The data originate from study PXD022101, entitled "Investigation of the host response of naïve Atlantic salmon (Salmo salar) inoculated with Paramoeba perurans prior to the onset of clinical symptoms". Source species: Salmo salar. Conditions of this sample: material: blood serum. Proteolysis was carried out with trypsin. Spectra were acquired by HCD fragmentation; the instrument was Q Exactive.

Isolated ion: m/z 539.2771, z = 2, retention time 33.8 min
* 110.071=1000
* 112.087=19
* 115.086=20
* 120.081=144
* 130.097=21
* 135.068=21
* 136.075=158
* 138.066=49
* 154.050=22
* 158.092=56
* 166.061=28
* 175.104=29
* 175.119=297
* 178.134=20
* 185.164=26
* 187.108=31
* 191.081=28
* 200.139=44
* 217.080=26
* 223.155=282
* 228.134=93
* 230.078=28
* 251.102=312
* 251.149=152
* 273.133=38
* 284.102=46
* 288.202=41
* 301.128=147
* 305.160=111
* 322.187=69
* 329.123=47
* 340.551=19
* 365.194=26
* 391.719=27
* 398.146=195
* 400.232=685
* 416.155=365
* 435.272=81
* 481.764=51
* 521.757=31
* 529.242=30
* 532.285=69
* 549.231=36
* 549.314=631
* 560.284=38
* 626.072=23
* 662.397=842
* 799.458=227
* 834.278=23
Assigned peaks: 110.071 (immonium H), 112.087 (immonium R-NH3), 120.081 (immonium F), 136.075 (immonium Y), 158.092 (y1-NH3), 175.119 (y1), 200.139 (internal IN-CO), 223.155 (internal HI-CO), 228.134 (internal IN), 251.102 (a2), 251.149 (internal HI), 273.133 (internal YH-CO), 301.128 (internal YH), 305.160 (y2-NH3), 322.187 (y2), 365.194 (internal HIN), 391.719 (y6-NH3++), 398.146 (b3-H2O), 400.232 (y6++), 416.155 (b3), 435.272 (y3), 481.764 (y7++), 529.242 (b4), 532.285 (y4-NH3), 549.314 (y4), 662.397 (y5), 799.458 (y6)
Peptide call: DYHINLFR
How sure: near certain, 99%
Modified residues: none
Formula: C50H72N14O13
Mass error: -0.6 ppm
Matched intensity: 90%
Bonds covered: 7 of 7
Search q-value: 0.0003
From protein: C3/C5 convertase (LOC106569366, A0ABM3CUK0)
Stretches of unproven order: none